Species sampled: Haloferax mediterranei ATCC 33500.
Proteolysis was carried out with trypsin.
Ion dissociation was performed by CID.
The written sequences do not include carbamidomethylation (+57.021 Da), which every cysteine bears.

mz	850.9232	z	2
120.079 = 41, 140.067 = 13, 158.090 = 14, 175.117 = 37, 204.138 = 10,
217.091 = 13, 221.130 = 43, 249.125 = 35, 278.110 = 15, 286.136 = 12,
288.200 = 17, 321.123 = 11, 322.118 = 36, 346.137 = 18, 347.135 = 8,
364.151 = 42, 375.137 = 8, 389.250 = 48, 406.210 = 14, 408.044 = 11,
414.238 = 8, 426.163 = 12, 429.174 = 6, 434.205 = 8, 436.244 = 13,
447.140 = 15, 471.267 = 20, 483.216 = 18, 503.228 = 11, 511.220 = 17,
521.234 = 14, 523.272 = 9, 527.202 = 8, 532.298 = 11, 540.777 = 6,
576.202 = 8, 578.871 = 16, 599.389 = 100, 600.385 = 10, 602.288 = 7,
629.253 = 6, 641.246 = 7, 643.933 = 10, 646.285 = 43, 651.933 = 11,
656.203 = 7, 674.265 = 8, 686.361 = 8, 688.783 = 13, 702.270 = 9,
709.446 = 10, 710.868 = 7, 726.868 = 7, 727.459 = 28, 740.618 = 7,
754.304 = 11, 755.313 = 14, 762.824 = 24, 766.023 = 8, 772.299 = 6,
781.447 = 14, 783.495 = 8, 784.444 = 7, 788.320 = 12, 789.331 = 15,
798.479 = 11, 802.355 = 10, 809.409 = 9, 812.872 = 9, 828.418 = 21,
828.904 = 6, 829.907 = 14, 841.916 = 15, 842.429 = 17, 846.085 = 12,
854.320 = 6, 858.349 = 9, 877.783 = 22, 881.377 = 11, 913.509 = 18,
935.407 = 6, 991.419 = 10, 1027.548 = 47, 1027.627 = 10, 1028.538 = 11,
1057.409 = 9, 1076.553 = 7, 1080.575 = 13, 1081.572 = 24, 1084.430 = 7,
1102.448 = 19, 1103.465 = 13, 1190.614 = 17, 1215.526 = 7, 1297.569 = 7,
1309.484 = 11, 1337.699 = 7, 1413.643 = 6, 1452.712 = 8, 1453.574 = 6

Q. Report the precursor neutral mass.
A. Take the m/z, subtract 1.00728, multiply what remains by 2, and you get 1699.832 Da.

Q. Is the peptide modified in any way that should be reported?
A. The answer is no.

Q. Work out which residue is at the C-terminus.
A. Residue: arginine (R).

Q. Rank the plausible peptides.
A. FTDFYNDAQPITLR (0.99)

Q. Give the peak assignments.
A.
120.079	imm(F)
158.090	y1-NH3
175.117	y1
221.130	a2
249.125	b2
288.200	y2
346.137	b3-H2O
364.151	b3
389.250	y3
426.163	internal DFY
429.174	internal NDAQ
511.220	b4
599.389	y5
709.446	y6-H2O
726.868	y12 2+
727.459	y6
781.447	y7-NH3
788.320	b6
798.479	y7
841.916	p-H2O 2+
913.509	y8
1027.548	y9
1084.430	b9-H2O
1102.448	b9
1190.614	y10
1337.699	y11
1413.643	b12
1452.712	y12

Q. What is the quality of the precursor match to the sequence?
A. The error is +6.6 ppm relative to the theoretical m/z of 850.9176.

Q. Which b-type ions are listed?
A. b2, b3, b4, b6, b9 and b12.

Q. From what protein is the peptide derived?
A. Adenosine deaminase (HFX_2758, I3R875), residues 112 to 125.

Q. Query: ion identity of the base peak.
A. m/z 599.389 is labelled y5, which refers to the last 5 residues (PITLR), charge 1+.